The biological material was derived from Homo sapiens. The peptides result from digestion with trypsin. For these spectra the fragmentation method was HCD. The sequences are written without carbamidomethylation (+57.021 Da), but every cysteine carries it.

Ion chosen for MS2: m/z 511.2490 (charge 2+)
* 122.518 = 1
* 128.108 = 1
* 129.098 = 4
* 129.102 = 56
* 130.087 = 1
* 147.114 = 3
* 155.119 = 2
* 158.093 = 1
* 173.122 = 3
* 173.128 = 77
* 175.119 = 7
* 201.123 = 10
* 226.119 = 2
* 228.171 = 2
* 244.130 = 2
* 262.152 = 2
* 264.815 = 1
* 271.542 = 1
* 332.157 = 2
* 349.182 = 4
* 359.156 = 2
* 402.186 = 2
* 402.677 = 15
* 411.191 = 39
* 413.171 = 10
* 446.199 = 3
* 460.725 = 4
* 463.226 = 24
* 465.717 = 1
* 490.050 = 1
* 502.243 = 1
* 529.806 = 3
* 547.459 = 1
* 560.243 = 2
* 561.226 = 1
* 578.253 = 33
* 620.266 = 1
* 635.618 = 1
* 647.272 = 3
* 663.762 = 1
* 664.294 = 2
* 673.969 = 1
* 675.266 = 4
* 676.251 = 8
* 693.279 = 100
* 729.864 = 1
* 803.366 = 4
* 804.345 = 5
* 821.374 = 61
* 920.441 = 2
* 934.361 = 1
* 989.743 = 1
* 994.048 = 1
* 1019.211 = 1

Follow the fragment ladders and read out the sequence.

At charge 2+, a precursor m/z of 511.2490 gives a neutral mass of 1020.483 Da.

The y ladder begins at 19.018 (water plus a proton) and is read from the C-terminus:
y1 175.119: +156.101 = R
y2 262.152: +87.033 = S
y3 349.182: +87.030 = S
y4 463.226: +114.044 = N
y5 578.253: +115.027 = D
y6 693.279: +115.026 = maybe D
y7 821.374: +128.095 = K
y8 920.441: +99.067 = V
Taking the last y ion from MH+ leaves 101.05 = T

Partial sequence: TVK[115.026]DNSSR.

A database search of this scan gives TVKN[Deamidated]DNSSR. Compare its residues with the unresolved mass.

115.026: N[Deamidated], 115.027 by calculation
Calculated mass 1020.484 Da; observed 1020.483 Da.

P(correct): 99%
Labelled peaks: 175.119 is y1+ +R; 262.152 is y2+ +S; 349.182 is y3+ +S; 463.226 is y4+ +N; 578.253 is y5+ +D; 693.279 is y6+ +N[Deamidated]; 821.374 is y7+ +K; 411.191 is y7++; 920.441 is y8+ +V; 460.725 is y8++; 201.123 is b2+ +TV; 158.093 is y1-NH3+; 332.157 is y3-NH3+; 446.199 is y4-NH3+; 560.243 is y5-H2O+; 561.226 is y5-NH3+; 675.266 is y6-H2O+; 676.251 is y6-NH3+; 803.366 is y7-H2O+; 804.345 is y7-NH3+; 402.186 is y7-H2O++; 402.677 is y7-NH3++; 173.128 is a2+; 502.243 is precursor-H2O++; 228.171 is int. VK; 244.130 is int. KN[Deamidated]; 359.156 is int. KN[Deamidated]D